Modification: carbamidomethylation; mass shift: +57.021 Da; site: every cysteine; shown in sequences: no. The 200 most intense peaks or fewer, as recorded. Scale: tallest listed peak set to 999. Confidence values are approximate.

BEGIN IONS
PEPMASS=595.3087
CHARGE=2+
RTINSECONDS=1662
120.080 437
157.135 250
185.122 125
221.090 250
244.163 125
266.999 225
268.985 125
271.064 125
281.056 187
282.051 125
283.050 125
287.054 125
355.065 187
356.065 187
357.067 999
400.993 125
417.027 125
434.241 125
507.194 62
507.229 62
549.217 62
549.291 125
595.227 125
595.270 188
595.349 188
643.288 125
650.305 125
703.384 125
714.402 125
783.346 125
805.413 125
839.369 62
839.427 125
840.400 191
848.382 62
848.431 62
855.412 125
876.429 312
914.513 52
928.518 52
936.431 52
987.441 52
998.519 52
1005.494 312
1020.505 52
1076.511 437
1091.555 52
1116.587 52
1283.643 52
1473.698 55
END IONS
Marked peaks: y3 +WTK 434.241, y6 +EEL 805.413, y7 +A 876.429, y8 +E 1005.494, y9 +A 1076.511, b6 643.288, a2 157.135
Best candidate: LAEAEELWTK
Posterior probability: 99%
Modified residues: none | Molecular formula: C54H84N12O18 | Calculated mass: 1188.6027 Da | Precursor mass error: +0.2 ppm | Explained intensity: 22% | Bonds covered: 6 of 9 | Residues the ladder does not order: W8-K10

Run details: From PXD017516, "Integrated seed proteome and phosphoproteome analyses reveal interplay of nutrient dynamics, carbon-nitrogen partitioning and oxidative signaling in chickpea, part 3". Species: Cicer arietinum. Phosphoproteome study of chickpea seeds across three sequential developmental phases (nutrient synthesis, accumulation and utilization), spanning the photoheterotrophic developing seed to mature and germinating seeds. TiO2-enriched phosphopeptides from each phase were analysed in triplicate. Protease used: trypsin. MS instrument: TripleTOF 6600.